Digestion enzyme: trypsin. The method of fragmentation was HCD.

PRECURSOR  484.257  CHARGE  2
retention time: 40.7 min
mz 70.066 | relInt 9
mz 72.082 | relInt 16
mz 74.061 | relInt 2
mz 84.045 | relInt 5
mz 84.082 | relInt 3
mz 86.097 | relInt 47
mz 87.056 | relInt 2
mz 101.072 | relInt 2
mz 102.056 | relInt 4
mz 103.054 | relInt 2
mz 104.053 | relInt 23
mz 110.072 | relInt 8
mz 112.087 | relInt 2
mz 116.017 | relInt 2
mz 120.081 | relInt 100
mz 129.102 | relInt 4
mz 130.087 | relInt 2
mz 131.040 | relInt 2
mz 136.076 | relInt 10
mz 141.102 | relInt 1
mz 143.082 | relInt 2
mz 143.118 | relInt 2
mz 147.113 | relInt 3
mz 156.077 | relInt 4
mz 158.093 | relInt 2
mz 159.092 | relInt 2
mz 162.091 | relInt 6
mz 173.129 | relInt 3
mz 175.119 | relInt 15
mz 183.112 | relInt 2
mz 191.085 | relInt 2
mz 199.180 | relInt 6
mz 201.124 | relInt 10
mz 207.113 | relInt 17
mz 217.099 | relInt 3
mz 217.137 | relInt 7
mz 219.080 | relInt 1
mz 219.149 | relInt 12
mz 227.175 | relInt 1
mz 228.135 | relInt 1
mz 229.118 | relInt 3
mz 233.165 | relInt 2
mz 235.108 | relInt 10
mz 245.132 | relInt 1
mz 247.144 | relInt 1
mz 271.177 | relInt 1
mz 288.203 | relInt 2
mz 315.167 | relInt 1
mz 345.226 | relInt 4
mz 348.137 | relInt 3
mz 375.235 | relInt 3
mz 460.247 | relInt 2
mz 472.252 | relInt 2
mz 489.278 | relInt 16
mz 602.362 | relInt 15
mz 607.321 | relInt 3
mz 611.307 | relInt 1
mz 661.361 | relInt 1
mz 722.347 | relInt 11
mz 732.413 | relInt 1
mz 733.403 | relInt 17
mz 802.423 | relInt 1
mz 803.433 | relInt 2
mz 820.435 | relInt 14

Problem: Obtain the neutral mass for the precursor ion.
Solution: First m/z − 1.00728, then × 2: 966.499 Da.

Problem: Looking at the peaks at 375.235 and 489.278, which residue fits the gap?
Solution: Subtraction gives 114.043, which matches the residue mass of asparagine (N) (114.043).

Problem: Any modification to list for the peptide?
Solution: No, none.

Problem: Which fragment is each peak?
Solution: immonium F = 120.081 | immonium L/I = 86.097 | immonium M = 104.053 | a2 = 207.113 | y6 = 733.403 | y4 = 489.278 | y5 = 602.362 | y1 = 175.119 | y7 = 820.435 | b2 = 235.108 | SL internal = 201.124 | MI-CO internal = 217.137 | b3-H2O = 348.137 | SL-CO internal = 173.129 | b2-H2O = 217.099 | y3 = 375.235 | y1-NH3 = 158.093 | y4-NH3 = 472.252 | immonium N = 87.056 | y2 = 288.203 | SM-CO internal = 191.085 | SL-H2O internal = 183.112 | immonium R-NH3 = 112.087 | y2-NH3 = 271.177 | MI internal = 245.132 | SM internal = 219.080 | IN internal = 228.135 | y7-H2O = 802.423 | INS internal = 315.167

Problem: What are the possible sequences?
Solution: FSMINSLR
Conf.: very high
Also possible: n/a

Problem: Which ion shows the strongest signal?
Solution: The signal at m/z 120.081 corresponds to immonium F, namely the immonium ion of phenylalanine.

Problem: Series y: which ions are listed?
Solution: y1, y2, y3, y4, y5, y6 and y7.

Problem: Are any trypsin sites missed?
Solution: None present.

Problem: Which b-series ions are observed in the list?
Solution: b2.